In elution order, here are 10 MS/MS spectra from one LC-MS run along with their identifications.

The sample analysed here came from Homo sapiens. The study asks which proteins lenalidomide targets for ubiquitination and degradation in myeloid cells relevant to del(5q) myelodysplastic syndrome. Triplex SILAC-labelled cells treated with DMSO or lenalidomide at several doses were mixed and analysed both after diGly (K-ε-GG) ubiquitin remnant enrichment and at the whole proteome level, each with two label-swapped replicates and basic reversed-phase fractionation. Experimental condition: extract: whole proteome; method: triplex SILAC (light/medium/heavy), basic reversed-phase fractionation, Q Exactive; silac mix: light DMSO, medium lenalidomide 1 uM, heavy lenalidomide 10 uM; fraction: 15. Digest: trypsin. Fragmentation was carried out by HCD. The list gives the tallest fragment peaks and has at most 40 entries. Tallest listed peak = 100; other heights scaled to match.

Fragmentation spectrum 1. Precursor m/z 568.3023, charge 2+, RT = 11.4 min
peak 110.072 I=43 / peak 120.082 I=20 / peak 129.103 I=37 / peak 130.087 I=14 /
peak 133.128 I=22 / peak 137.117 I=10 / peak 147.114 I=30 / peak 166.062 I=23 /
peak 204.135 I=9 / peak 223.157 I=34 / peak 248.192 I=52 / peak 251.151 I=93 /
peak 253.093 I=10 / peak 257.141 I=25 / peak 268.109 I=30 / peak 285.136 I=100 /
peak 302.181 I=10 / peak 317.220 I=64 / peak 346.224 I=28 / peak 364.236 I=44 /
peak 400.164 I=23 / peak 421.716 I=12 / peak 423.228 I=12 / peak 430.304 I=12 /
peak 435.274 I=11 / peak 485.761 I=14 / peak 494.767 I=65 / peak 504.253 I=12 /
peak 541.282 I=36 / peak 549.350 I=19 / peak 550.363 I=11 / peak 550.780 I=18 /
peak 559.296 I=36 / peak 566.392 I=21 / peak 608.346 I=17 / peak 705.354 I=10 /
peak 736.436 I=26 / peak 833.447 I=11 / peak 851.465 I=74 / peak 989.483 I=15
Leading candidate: FHDKGKFEK
Estimated probability: 99%
Modifications: none; Monoisotopic mass: 1134.5822 Da; Protein: U4/U6 small nuclear ribonucleoprotein Prp3 (PRPF3, O43395); Order not fixed by the main ion series: G5-K6, F7-E8
Ions assigned:
- 285.136: b(2)
- 851.465: y(7)
- 494.767: y(8)++
- 110.072: immonium H
- 129.103: y(1)-H2O
- 559.296: precursor-H2O++
- 147.114: y(1)
- 736.436: y(6)
- 257.141: a(2)
- 400.164: b(3)
- 120.082: immonium F
- 608.346: y(5)
- 989.483: b(8)
- 485.761: y(8)-H2O++
- 130.087: y(1)-NH3
- 423.228: y(3)
- 421.716: b(7)-H2O++
- 833.447: y(7)-H2O
- 253.093: internal HD

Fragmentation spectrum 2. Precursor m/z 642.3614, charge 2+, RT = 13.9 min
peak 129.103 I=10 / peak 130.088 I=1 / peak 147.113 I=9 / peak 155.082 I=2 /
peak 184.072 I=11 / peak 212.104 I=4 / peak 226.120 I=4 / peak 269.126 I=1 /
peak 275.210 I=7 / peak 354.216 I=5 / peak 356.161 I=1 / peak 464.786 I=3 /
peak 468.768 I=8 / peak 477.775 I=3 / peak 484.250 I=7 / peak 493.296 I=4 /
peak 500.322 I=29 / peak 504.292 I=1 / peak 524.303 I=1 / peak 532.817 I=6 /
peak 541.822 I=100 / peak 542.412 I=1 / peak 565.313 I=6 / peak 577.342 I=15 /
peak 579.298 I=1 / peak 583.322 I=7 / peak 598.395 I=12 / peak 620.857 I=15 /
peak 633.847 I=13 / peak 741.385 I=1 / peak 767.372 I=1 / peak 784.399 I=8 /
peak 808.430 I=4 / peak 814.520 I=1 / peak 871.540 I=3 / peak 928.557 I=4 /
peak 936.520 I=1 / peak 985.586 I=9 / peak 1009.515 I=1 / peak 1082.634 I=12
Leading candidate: (+43.01)-SAPGGGSKVPQKK
Estimated probability: 99%
Modifications: carbamylation on the N-terminus; Monoisotopic mass: 1282.6993 Da; Protein: Nucleophosmin (NPM1, P06748); Order not fixed by the main ion series: S7-V9, P10-Q11
Ions assigned:
- 541.822: y(11)++
- 500.322: y(4)
- 577.342: y(12)++
- 633.847: precursor-NH3++
- 1082.634: y(11)
- 184.072: b(2)-H2O
- 129.103: y(1)-H2O
- 985.586: y(10)
- 147.113: y(1)
- 784.399: b(9)
- 275.210: y(2)
- 532.817: y(11)-H2O++
- 354.216: internal PQK
- 226.120: internal PQ
- 493.296: y(10)++
- 928.557: y(9)
- 212.104: internal PGG
- 464.786: y(9)++
- 871.540: y(8)
- 155.082: internal PG
- 1009.515: b(11)
- 356.161: b(4)
- 767.372: b(9)-NH3
- 269.126: internal PGGG
- 814.520: y(7)
- 130.088: y(1)-NH3

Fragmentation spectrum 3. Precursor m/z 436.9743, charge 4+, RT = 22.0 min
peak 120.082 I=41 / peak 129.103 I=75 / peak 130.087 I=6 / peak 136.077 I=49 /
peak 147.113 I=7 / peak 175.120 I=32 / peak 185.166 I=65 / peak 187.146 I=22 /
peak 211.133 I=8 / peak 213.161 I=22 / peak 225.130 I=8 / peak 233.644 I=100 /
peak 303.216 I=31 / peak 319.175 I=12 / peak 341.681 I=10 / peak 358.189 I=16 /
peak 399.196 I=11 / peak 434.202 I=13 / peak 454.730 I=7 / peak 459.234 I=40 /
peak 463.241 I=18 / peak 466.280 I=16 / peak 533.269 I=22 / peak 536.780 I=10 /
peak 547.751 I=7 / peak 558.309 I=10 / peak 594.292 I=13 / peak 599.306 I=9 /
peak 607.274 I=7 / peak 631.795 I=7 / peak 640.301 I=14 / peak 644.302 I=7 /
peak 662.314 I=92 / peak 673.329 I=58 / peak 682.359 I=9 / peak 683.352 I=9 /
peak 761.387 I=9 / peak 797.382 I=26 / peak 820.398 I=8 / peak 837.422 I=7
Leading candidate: NRTSVDFKDTDYKR
Estimated probability: 99%
Modifications: none; Monoisotopic mass: 1743.8540 Da; Protein: Cytosolic purine 5'-nucleotidase (NT5C2, P49902); Order not fixed by the main ion series: N1-S4, T10-D11
Ions assigned:
- 233.644: y(3)++
- 673.329: b(6)
- 136.077: immonium Y
- 120.082: immonium F
- 459.234: b(4)
- 175.120: y(1)
- 303.216: y(2)
- 797.382: y(6)
- 463.241: y(7)++
- 466.280: y(3)
- 358.189: y(8)+++
- 640.301: b(11)++
- 594.292: y(9)++
- 399.196: y(6)++
- 341.681: y(5)++
- 536.780: y(8)++
- 682.359: y(5)
- 225.130: y(3)-NH3++
- 820.398: b(7)
- 631.795: b(11)-NH3++
- 454.730: y(7)-NH3++

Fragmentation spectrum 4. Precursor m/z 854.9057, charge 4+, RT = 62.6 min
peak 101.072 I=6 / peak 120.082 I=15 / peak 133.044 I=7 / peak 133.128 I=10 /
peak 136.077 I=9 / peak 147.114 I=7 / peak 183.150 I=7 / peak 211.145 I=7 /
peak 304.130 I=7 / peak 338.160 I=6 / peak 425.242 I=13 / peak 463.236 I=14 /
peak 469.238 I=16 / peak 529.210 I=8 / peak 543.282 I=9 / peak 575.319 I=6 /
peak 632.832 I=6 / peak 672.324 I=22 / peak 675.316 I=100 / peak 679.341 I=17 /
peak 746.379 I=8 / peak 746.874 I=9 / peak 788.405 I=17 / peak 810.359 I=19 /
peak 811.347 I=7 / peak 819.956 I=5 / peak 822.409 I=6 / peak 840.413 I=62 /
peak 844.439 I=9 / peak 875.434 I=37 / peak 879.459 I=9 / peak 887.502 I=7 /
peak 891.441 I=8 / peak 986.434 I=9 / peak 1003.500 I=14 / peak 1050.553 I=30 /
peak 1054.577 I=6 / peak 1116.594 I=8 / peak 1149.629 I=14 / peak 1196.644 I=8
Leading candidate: KGEEVEPAPIVDSGTVSDQDSC(+57.02)LQSLPDC(+57.02)GVK
Estimated probability: 90%
Modifications: carbamidomethylation on C22 and carbamidomethylation on C29; Monoisotopic mass: 3415.5759 Da; Protein: A-kinase anchor protein 13 (AKAP13, Q12802); Order not fixed by the main ion series: K1-V5, P7-A8, S13-L23, P27-D28, C29-V31
Ions assigned:
- 675.316: y(6)
- 840.413: b(8)
- 875.434: y(8)
- 1050.553: b(10)
- 672.324: b(6)
- 788.405: y(7)
- 469.238: b(9)++
- 1149.629: b(11)
- 1003.500: y(9)
- 463.236: y(4)
- 425.242: internal PIVD
- 746.874: b(15)-NH3++
- 543.282: b(5)
- 746.379: b(15)-H2O++
- 529.210: internal PDC(+57.02)GV
- 183.150: internal PI-CO
- 133.044: immonium C(cam)
- 147.114: y(1)
- 211.145: internal PI
- 822.409: b(8)-H2O
- 575.319: b(11)++
- 338.160: y(6)++
- 101.072: immonium Q
- 632.832: b(12)++

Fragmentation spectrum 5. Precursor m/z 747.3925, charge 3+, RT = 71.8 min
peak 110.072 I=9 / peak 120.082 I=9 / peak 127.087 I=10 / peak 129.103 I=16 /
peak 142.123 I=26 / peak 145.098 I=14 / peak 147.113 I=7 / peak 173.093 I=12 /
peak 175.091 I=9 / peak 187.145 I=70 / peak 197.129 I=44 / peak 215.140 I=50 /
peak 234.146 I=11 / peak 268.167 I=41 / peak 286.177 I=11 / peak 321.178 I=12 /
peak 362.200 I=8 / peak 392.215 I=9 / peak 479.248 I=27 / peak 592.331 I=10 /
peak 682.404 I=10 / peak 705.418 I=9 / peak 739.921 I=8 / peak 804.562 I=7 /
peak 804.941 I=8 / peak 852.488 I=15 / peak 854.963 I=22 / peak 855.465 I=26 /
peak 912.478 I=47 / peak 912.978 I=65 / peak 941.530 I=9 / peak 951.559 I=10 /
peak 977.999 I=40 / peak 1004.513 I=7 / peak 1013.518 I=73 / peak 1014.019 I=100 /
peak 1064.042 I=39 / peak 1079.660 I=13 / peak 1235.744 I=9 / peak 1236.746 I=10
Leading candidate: ITAMDTEDQGVKVFLISASSK
Estimated probability: 99%
Modifications: none; Monoisotopic mass: 2239.1406 Da; Protein: Ran-binding protein 3 (RANBP3, Q9H6Z4); Order not fixed by the main ion series: T6-E7, G10-V11
Ions assigned:
- 1014.019: y(19)++ iso1
- 1013.518: y(19)++
- 187.145: a(2)
- 912.978: y(17)++ iso1
- 215.140: b(2)
- 912.478: y(17)++
- 197.129: b(2)-H2O
- 268.167: b(3)-H2O
- 977.999: y(18)++
- 1064.042: y(20)++
- 479.248: y(5)
- 855.465: y(16)++ iso1
- 854.963: y(16)++
- 129.103: y(1)-H2O
- 852.488: y(8)
- 145.098: internal TA-CO
- 1079.660: y(10)
- 321.178: y(3)
- 173.093: internal TA
- 234.146: y(2)
- 286.177: b(3)
- 592.331: y(6)
- 951.559: y(9)
- 1236.746: y(12) iso1
- 682.404: y(13)++
- 1235.744: y(12)
- 120.082: immonium F
- 705.418: y(7)
- 392.215: y(4)
- 739.921: y(14)++
- 1004.513: y(19)-H2O++
- 147.113: y(1)

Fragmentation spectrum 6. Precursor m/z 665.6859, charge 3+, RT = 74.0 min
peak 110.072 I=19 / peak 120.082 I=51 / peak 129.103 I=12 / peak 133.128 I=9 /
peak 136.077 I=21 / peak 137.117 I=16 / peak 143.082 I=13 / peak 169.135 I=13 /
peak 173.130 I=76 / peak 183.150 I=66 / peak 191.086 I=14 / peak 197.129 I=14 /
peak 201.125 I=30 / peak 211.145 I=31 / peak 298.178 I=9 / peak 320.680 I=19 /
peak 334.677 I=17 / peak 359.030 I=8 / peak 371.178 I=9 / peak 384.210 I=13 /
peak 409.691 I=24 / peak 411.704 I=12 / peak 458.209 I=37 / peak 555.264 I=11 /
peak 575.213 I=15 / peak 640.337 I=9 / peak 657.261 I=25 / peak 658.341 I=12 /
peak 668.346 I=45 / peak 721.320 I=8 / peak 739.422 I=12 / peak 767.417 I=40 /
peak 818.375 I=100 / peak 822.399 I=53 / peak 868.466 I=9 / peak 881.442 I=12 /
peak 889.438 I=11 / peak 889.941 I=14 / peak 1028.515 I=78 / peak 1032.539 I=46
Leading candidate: SLPVTC(+57.02)PLVPIPSC(+57.02)ETPK
Estimated probability: 90%
Modifications: carbamidomethylation on C6 and carbamidomethylation on C14; Monoisotopic mass: 1994.0217 Da; Protein: Mdm2-binding protein (MTBP, Q96DY7); Order not fixed by the main ion series: S1-L2, V4-L8, P10-I11, S13-K18
Ions assigned:
- 818.375: y(7)
- 1028.515: y(9)
- 173.130: a(2)
- 668.346: internal PVTC(+57.02)PL
- 458.209: internal PVTC(+57.02)
- 201.125: b(2)
- 409.691: y(7)++
- 575.213: internal PSC(+57.02)ET
- 129.103: y(1)-H2O
- 555.264: internal PVTC(+57.02)P
- 298.178: b(3)
- 868.466: b(8)
- 371.178: internal C(+57.02)PL
- 721.320: y(6)

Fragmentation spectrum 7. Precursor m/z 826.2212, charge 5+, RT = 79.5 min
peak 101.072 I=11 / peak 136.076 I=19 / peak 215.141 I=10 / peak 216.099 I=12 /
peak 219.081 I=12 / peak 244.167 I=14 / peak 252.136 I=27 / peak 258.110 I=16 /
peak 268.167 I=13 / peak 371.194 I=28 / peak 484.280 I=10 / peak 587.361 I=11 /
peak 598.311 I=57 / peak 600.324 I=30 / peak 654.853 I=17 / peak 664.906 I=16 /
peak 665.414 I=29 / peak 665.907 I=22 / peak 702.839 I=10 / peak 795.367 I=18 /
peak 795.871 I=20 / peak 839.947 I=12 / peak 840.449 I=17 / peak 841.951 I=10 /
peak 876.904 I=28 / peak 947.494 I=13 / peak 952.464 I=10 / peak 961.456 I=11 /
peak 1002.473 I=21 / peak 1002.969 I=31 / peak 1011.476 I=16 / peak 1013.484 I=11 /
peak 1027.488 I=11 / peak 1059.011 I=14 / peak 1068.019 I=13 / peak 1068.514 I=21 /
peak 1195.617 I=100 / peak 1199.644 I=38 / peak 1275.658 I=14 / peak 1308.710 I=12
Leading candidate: SSEHKVMEVTFQGEYPATLVSQGAEIIPSGTEHPVFPK
Estimated probability: 90%
Modifications: none; Monoisotopic mass: 4126.0357 Da; Protein: FMR1-interacting protein NUFIP2 (NUFIP2, Q7Z417); Order not fixed by the main ion series: S1-V9, T10-E14, P16-T18, S21-Q22, G23-I26, P28-H33, P34-F36, P37-K38
Ions assigned:
- 1195.617: y(11)
- 598.311: y(11)++
- 1002.969: b(18)-NH3++
- 371.194: internal GAEI
- 876.904: b(15)++
- 1002.473: b(18)-H2O++
- 1068.514: b(19)++ iso1
- 795.871: b(14)++ iso1
- 136.076: immonium Y
- 795.367: b(14)++
- 654.853: y(12)++
- 840.449: y(16)++ iso1
- 258.110: internal GAE
- 1011.476: b(18)++
- 1059.011: b(19)-H2O++
- 244.167: y(2)
- 1068.019: b(19)++
- 947.494: y(18)++
- 839.947: y(16)++
- 216.099: internal SQ
- 1308.710: y(12)
- 587.361: y(5)
- 101.072: immonium Q
- 1027.488: b(9)
- 215.141: internal TL

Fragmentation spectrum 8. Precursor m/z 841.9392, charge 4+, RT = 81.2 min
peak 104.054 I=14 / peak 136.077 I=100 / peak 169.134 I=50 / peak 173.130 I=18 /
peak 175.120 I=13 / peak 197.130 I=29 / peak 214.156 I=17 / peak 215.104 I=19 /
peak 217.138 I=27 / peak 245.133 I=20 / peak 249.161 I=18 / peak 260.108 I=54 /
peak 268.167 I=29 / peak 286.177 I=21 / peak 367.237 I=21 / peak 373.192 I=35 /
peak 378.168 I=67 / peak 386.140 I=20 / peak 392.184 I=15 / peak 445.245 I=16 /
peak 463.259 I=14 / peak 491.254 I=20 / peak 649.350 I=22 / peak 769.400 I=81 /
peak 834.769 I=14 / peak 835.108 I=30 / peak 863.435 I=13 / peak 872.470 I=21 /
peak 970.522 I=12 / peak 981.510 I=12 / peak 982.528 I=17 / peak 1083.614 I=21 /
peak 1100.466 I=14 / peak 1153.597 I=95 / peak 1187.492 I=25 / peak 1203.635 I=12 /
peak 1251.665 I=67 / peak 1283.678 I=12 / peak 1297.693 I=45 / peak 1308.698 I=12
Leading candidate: VDYIMQLPVPMDAALNKEELLEYEEKKR
Estimated probability: 90%
Modifications: none; Monoisotopic mass: 3363.7095 Da; Protein: Ubiquitin carboxyl-terminal hydrolase 5 (USP5, P45974); Order not fixed by the main ion series: V1-D2, M5-Q6, P8-V9, P10-L21, E22-K27
Ions assigned:
- 136.077: immonium Y
- 1153.597: y(19)++
- 769.400: y(19)+++
- 378.168: b(3)
- 1251.665: y(21)++
- 260.108: internal MQ
- 169.134: internal PV-CO
- 373.192: internal IMQ
- 835.108: y(21)+++ iso1
- 197.130: internal PV
- 217.138: internal IM-CO
- 872.470: y(22)+++
- 491.254: b(4)
- 245.133: internal IM
- 215.104: b(2)
- 392.184: internal DYI
- 463.259: a(4)
- 104.054: immonium M
- 834.769: y(21)+++
- 175.120: y(1)
- 863.435: b(7)
- 981.510: y(7)

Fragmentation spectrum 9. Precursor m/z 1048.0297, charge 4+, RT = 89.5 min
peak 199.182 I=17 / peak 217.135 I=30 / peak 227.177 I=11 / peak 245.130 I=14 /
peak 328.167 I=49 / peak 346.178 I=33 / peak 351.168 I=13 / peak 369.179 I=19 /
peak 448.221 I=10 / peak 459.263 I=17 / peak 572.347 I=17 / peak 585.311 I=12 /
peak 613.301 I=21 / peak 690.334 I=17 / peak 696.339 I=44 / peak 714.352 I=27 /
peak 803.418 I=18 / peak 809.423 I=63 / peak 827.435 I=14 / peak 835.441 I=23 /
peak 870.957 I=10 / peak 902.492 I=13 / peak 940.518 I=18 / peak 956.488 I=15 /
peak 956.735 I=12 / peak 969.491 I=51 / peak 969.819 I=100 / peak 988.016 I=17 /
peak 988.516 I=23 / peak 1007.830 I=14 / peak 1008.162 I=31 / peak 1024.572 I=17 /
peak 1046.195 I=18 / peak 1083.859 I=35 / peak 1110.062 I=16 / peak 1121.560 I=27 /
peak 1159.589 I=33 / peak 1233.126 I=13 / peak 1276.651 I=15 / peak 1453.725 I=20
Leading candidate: (-17.03)-QVASPFTLIIDDPSGNSFVENPHAPQKDDALVITHYNR
Estimated probability: 90%
Modifications: cyclisation to pyroglutamate on the N-terminus; Monoisotopic mass: 4188.0552 Da; Protein: Zinc finger protein ZPR1 (ZPR1, O75312); Order not fixed by the main ion series: Q1-S4, P5-F6, I10-D11, P13-N21, P22-H23, P25-L31, T34-R38
Ions assigned:
- 969.819: y(26)+++ iso1
- 809.423: b(8)-H2O
- 969.491: y(26)+++
- 328.167: internal PFT-H2O
- 696.339: b(7)-H2O
- 1083.859: y(29)+++
- 346.178: internal PFT
- 1008.162: y(27)+++ iso1
- 217.135: internal PF-CO
- 714.352: b(7)
- 1121.560: y(30)+++
- 988.516: y(17)++ iso1
- 835.441: y(14)++
- 613.301: b(6)
- 1453.725: y(26)++
- 369.179: b(4)
- 803.418: y(6)
- 940.518: b(9)
- 690.334: y(5)
- 572.347: internal PFTLI
- 459.263: internal PFTL
- 988.016: y(17)++
- 199.182: internal LI-CO
- 827.435: b(8)
- 1007.830: y(27)+++
- 245.130: internal PF
- 351.168: b(4)-H2O
- 902.492: y(7)
- 585.311: a(6)
- 227.177: internal LI
- 448.221: b(5)-H2O
- 870.957: y(15)++

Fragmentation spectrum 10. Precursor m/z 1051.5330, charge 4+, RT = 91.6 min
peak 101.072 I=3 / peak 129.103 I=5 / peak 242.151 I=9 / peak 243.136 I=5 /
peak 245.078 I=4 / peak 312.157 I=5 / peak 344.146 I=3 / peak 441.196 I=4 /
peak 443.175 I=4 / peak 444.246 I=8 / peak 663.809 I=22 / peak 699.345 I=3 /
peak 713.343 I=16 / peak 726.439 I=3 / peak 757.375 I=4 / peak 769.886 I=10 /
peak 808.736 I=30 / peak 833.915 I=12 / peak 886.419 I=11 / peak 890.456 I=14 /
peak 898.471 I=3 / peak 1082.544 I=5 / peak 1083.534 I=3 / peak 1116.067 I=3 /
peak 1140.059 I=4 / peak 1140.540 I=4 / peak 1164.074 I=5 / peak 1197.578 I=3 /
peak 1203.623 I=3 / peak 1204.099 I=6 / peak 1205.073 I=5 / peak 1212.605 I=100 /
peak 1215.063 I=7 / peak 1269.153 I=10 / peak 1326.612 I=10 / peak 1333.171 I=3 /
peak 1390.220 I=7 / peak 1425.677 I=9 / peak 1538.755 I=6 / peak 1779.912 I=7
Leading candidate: KSLDPSEEPVDEVLQIPPSLLTC(+57.02)GGC(+57.02)QQNIGDRYFLK
Estimated probability: 90%
Modifications: carbamidomethylation on C23 and carbamidomethylation on C26; Monoisotopic mass: 4202.0664 Da; Protein: Rhombotin-2 (LMO2, P25791); Order not fixed by the main ion series: K1-D4, P5-E7, P9-V10, P18-I30, G31-D32, R33-K37
Ions assigned:
- 1212.605: y(21)++
- 808.736: y(21)+++
- 663.809: b(12)++
- 713.343: b(13)++
- 890.456: b(16)++
- 833.915: b(15)++
- 886.419: b(8)
- 769.886: b(14)++
- 1269.153: y(22)++
- 1326.612: b(12)
- 1425.677: b(13)
- 242.151: internal LQ
- 444.246: b(4)
- 1779.912: b(16)
- 1538.755: b(14)
- 1204.099: y(21)-NH3++
- 1164.074: y(20)++
- 1082.544: b(10)
- 129.103: y(1)-H2O
- 312.157: internal PVD
- 757.375: b(7)
- 245.078: internal DE
- 1197.578: b(11)
- 1333.171: y(23)++
- 344.146: internal VDE
- 726.439: y(5)
- 898.471: y(7)
- 101.072: immonium Q